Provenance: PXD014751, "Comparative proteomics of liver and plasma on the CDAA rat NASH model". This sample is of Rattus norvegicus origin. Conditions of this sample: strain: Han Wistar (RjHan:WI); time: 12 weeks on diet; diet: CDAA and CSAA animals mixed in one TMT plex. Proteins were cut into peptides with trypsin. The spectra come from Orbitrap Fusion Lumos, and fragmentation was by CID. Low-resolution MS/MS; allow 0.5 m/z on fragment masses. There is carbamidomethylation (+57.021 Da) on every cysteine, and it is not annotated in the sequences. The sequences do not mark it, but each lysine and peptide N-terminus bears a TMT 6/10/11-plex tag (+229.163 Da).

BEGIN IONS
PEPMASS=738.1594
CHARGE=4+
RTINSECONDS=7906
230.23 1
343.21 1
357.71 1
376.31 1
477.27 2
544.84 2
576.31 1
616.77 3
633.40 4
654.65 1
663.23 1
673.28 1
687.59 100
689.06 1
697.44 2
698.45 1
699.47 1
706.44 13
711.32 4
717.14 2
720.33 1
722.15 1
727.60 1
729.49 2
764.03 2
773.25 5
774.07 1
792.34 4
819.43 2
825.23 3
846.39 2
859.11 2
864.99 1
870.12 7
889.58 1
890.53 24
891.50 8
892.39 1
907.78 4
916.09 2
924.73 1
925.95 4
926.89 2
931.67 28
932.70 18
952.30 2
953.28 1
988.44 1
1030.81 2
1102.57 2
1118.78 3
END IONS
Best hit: IASGRPYNPSMSKPDAWGVTK [near certain, 99%]
Elemental formula: C124[13C]12H216N31[15N]3O36S; Monoisotopic mass: 2948.6151 Da; Mass error: -2.2 ppm; Intensity explained: 60%; Bonds covered: 6 of 20; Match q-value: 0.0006; Precursor neutral mass: 2948.608 Da; Stretches of unproven order: I1-R5, P6-N8, P9-D15, G18-V19, T20-K21
Peak assignments:
477.27	y2
633.40	y4
687.59	b15(3+)
819.43	y5
890.53	y6
891.50	y6 M+1
931.67	y13(2+)
1118.78	y16(2+)